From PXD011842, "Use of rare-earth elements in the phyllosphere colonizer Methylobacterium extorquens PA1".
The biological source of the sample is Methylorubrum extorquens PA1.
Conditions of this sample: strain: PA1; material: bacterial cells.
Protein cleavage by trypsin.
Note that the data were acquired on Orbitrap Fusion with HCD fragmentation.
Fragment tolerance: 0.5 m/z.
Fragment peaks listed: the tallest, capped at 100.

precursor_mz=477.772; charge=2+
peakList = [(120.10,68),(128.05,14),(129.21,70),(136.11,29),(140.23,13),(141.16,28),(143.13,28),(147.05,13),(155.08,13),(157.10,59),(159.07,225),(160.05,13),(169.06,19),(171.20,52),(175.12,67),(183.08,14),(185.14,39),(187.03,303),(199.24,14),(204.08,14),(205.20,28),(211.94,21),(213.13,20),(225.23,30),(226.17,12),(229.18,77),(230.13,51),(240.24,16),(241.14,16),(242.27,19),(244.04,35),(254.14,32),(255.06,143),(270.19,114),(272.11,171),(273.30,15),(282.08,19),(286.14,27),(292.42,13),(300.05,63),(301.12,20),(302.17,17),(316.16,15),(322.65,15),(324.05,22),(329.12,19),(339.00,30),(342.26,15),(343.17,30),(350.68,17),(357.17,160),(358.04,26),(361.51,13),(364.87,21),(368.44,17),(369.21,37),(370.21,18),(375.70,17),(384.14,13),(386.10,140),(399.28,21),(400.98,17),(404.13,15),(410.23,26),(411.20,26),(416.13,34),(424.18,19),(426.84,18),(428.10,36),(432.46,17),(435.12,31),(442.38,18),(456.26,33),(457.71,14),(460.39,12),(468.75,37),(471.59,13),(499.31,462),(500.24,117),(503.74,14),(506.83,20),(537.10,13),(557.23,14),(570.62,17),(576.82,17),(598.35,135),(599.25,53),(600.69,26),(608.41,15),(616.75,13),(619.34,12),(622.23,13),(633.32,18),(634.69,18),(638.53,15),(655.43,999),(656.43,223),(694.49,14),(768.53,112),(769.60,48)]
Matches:
1. DALGVLNPR, 99%
Formula: C41H71N13O13
Intensity explained: 67%
Backbone bonds with an ion: 6 of 8
Protein match: RNA polymerase sigma factor RpoH (rpoH, A0A1S1NZY0)
Residues: 226-234
Taxon: Methylorubrum extorquens
Observed mass: 953.529 Da
Order not fixed by the main ion series: D1-A2, N7-P8
Assigned peaks:
| m/z | ion |
|---|---|
| 157.10 | y1-H2O |
| 159.07 | a2 |
| 175.12 | y1 |
| 187.03 | b2 |
| 254.14 | y2-H2O |
| 255.06 | y2-NH3 |
| 272.11 | y2 or a3 |
| 300.05 | b3 |
| 357.17 | b4 |
| 358.04 | b4 isotope |
| 369.21 | y3-NH3 |
| 386.10 | y3 |
| 456.26 | b5 |
| 468.75 | prec-H2O++ |
| 499.31 | y4 |
| 500.24 | y4 isotope |
| 598.35 | y5 |
| 599.25 | y5 isotope |
| 655.43 | y6 |
| 656.43 | y6 isotope |
| 768.53 | y7 |
| 769.60 | y7 isotope |